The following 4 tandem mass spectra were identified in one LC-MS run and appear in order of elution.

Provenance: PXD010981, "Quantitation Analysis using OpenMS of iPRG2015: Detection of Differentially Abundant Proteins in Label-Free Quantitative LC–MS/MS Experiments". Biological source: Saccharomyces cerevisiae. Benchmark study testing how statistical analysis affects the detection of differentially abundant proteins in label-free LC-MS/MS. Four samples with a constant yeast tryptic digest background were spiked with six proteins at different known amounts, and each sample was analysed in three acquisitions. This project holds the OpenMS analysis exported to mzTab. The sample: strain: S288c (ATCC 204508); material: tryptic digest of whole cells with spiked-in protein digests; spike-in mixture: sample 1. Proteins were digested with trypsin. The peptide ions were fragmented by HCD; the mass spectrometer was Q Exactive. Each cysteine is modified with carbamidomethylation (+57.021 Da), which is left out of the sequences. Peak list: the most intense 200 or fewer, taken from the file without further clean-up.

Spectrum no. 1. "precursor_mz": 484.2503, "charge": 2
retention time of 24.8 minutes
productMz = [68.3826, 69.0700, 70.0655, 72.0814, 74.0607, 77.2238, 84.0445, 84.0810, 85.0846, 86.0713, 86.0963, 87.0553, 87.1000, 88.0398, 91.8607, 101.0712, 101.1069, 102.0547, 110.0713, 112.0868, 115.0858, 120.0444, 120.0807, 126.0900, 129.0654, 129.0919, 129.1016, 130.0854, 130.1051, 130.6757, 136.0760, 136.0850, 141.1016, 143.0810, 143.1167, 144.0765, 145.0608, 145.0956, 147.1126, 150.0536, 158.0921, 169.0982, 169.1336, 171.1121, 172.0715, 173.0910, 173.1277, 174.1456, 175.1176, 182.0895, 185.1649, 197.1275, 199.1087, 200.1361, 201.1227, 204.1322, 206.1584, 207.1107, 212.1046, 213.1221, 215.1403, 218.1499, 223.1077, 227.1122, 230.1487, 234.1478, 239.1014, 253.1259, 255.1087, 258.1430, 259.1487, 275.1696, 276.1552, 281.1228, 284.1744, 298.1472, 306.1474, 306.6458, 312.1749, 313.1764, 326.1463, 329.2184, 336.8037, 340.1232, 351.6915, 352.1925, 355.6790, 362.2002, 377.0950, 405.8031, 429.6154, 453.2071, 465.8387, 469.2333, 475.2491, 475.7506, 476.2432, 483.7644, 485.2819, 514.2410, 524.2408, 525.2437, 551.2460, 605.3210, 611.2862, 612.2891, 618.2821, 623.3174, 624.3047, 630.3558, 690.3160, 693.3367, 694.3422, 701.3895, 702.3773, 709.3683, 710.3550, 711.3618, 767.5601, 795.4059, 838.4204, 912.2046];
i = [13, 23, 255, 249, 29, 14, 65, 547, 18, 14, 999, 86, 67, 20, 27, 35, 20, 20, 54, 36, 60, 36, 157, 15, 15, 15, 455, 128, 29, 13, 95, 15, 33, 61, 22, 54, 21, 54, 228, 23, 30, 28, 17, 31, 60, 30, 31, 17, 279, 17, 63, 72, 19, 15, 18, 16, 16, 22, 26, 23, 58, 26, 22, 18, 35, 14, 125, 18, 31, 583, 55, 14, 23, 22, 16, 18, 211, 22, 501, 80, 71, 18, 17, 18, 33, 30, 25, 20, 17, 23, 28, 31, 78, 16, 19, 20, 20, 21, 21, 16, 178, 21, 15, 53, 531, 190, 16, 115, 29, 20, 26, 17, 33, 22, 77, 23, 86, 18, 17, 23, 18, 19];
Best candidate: SGIVPSDHR
Match probability: 98%
Competing matches: none
Ion assignments:
  175.12 y1
  312.17 y2
  514.24 y4
  611.29 y5
  306.15 y5^2
  710.36 y6
  355.68 y6^2
  145.06 b2
  258.14 b3
  158.09 y1-NH3
  693.34 y6-NH3
  230.15 a3
  475.25 precursor-H2O^2
  143.12 internal-GI-CO
  169.13 internal-VP-CO
  171.11 internal-GI
  197.13 internal-VP
  340.12 internal-SDH
  70.07 imm. P
  72.08 imm. V
  86.10 imm. L/I
  88.04 imm. D
  110.07 imm. H
  112.09 imm. R-NH3
  87.10 imm. L/I iso1
  259.15 b3 iso1
  306.65 y5^2 iso1
  313.18 y2 iso1
  475.75 precursor-H2O^2 iso1
  612.29 y5 iso1
  711.36 y6 iso1

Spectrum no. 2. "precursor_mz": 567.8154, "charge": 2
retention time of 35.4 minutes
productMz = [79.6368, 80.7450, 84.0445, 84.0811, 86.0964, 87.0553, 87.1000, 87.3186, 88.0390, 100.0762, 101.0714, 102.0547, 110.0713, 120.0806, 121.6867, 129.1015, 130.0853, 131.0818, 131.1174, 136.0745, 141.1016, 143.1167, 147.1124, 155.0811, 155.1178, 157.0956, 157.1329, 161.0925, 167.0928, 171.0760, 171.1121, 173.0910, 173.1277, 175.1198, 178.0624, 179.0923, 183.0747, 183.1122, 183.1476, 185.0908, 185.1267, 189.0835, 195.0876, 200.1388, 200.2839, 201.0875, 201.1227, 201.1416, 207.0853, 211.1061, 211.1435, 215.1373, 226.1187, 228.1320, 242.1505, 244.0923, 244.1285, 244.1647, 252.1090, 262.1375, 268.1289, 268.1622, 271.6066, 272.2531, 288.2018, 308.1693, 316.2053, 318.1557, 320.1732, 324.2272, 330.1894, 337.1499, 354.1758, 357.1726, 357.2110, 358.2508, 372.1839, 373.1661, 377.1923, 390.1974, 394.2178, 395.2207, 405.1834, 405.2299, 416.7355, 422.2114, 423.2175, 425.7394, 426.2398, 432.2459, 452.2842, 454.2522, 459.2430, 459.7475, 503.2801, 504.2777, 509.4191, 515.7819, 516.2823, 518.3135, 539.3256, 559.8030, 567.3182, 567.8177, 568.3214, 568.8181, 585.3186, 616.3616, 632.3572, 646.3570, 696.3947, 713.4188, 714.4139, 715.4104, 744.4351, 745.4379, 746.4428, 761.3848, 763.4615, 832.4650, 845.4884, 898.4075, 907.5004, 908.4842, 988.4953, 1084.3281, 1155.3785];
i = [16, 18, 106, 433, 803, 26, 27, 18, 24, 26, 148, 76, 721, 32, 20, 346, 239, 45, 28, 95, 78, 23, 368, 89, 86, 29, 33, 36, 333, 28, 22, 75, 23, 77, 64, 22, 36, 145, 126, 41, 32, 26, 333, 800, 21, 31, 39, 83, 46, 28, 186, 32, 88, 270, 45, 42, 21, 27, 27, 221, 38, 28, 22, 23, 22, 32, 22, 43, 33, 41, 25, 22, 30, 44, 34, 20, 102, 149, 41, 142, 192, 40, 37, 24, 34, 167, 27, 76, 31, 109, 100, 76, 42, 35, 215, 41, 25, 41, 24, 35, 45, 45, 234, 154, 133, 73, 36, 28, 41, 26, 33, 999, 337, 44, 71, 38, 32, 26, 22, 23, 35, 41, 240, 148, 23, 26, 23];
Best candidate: NIGHPIIQDK
Match probability: 99%
Competing matches: none
Ion assignments:
  147.11 y1
  262.14 y2
  390.20 y3
  503.28 y4
  616.36 y5
  713.42 y6
  357.21 y6^2
  425.74 y7^2
  907.50 y8
  454.25 y8^2
  228.13 b2
  422.21 b4
  632.36 b6
  129.10 y1-H2O
  130.09 y1-NH3
  244.13 y2-H2O
  372.18 y3-H2O
  373.17 y3-NH3
  696.39 y6-NH3
  832.47 y7-H2O
  416.74 y7-H2O^2
  211.11 b2-NH3
  268.13 b3-NH3
  405.18 b4-NH3
  308.17 b6-NH3^2
  87.06 a1
  200.14 a2
  394.22 a4
  567.82 precursor^2
  143.12 internal-IG-CO
  167.09 internal-GH-CO
  171.11 internal-IG
  183.15 internal-PI-CO
  195.09 internal-GH
  211.14 internal-PI
  242.15 internal-IQ
  244.09 internal-QD
  324.23 internal-PII
  357.17 internal-IQD
  452.28 internal-PIIQ
  84.04 imm. Q-NH3
  84.08 imm. K-NH3
  86.10 imm. L/I
  88.04 imm. D
  101.07 imm. Q
  110.07 imm. H
  87.10 imm. L/I iso1
  395.22 a4 iso1
  423.22 b4 iso1
  426.24 y7^2 iso1
  568.32 precursor^2 iso1
  568.82 precursor^2 iso2

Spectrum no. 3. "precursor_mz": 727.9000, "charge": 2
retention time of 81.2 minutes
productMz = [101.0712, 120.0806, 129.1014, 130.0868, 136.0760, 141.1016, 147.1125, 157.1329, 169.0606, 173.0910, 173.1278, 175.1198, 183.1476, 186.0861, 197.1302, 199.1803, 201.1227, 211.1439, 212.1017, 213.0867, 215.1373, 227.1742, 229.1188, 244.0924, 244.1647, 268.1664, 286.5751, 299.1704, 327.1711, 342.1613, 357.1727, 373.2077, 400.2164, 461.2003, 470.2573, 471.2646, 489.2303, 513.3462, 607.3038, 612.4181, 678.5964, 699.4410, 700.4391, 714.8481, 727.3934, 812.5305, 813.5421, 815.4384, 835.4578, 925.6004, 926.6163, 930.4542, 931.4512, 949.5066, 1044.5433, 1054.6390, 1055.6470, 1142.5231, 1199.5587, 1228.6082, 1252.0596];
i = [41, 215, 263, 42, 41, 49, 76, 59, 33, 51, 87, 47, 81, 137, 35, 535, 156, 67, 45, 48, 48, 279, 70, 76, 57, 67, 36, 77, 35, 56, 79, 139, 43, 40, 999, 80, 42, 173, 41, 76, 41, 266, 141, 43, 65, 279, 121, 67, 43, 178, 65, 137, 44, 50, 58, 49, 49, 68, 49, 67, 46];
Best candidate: LLGQIDTMLPPEK
Match probability: 99%
Competing matches: none
Ion assignments:
  147.11 y1
  373.21 y3
  470.26 y4
  815.44 y7
  930.45 y8
  1228.61 y11
  227.17 b2
  129.10 y1-H2O
  130.09 y1-NH3
  199.18 a2
  299.17 internal-LGQ
  357.17 internal-QID
  461.20 internal-IDTM
  101.07 imm. Q
  471.26 y4 iso1
  931.45 y8 iso1

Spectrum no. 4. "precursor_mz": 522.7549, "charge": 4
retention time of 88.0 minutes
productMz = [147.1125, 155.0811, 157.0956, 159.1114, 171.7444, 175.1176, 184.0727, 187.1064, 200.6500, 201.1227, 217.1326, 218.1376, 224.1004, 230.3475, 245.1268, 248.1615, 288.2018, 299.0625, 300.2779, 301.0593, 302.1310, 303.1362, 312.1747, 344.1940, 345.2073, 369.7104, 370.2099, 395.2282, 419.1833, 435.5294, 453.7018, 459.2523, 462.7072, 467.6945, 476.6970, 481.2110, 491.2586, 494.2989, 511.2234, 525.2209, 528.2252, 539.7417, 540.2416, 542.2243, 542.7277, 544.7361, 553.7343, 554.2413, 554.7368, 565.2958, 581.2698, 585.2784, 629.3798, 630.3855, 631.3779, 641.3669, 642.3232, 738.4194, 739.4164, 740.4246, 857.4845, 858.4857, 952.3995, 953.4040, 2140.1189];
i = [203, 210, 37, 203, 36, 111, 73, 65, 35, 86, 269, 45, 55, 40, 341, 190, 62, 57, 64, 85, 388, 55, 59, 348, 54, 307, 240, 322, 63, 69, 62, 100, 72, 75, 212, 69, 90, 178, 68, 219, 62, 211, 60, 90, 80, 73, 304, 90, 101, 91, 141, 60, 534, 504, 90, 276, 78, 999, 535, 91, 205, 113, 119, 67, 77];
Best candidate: GPSSDSMHLGHMIPFVFTK
Match probability: 90%
Competing matches: none
Ion assignments:
  147.11 y1
  248.16 y2
  395.23 y3
  494.30 y4
  641.37 y5
  738.42 y6
  369.71 y6^2
  155.08 b2
  553.73 b11^2
  312.17 y5-H2O^2
  224.10 b3-H2O
  544.74 b11-H2O^2
  344.19 internal-PFV
  370.21 y6^2 iso1
  554.24 b11^2 iso1
  739.42 y6 iso1
  740.42 y6 iso2